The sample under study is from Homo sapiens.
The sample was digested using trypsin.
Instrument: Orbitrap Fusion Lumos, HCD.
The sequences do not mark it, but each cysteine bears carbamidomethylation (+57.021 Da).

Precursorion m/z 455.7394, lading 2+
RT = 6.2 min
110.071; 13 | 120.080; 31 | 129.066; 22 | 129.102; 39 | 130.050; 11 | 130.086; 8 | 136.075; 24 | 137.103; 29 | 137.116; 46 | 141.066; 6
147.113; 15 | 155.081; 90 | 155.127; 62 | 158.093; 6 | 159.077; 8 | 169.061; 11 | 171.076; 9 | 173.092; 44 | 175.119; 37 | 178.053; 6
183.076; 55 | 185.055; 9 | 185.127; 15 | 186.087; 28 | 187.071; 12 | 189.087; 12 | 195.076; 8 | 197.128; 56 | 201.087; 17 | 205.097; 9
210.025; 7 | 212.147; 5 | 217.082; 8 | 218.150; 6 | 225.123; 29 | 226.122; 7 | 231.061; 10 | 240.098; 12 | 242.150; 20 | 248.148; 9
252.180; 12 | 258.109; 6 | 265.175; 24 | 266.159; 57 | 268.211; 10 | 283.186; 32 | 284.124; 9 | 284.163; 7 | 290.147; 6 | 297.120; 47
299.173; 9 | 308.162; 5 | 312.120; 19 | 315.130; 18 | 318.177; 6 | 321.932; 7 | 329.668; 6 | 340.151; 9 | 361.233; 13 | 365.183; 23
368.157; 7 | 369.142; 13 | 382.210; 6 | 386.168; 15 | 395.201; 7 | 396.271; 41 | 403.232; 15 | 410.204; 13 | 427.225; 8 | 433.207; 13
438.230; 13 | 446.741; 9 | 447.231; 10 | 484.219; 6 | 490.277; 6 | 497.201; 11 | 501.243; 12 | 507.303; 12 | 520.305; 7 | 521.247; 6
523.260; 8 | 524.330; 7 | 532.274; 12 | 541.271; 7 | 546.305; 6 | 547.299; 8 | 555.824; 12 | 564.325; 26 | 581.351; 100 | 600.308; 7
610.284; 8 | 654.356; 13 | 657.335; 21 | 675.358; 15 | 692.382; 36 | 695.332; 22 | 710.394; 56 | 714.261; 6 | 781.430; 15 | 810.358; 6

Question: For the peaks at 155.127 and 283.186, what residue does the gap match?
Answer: Measured gap 128.059 versus residue mass 128.059: a match to glutamine (Q).

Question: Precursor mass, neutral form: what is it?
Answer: 909.464 Da. Working: subtract the proton mass 1.00728 from the m/z, then multiply by 2.

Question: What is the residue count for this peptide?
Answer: 8 residues in total.

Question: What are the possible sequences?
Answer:
* EAEGQLQK[Label:13C(6)15N(2)] (confidence 99%)

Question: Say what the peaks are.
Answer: y1-H2O = 137.12, y1 = 155.13, a2 = 173.09, b2-H2O = 183.08, b2 = 201.09, int. AEG-H2O = 240.10, int. AEG = 258.11, y2-H2O = 265.18, y2-NH3 = 266.16, y2 = 283.19, int. EGQ-H2O = 297.12, int. GQL = 299.17, b3-H2O = 312.12, int. EGQ = 315.13, b4-H2O = 369.14, y7-H2O(2+) = 382.21, int. AEGQ = 386.17, y3 = 396.27, parent-NH3(2+) = 447.23, b5-H2O = 497.20, y4-NH3 = 507.30, y4 = 524.33, y5-NH3 = 564.33, y5 = 581.35, b6-H2O = 610.28, y6-H2O = 692.38, y6 = 710.39, y7 = 781.43

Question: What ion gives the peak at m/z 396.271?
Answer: The peak at m/z 396.271 is assigned to y3, which represents the last 3 residues (LQK), charge 1+.

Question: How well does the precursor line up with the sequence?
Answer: Calculation gives m/z 455.7396, hence an error of -0.5 ppm.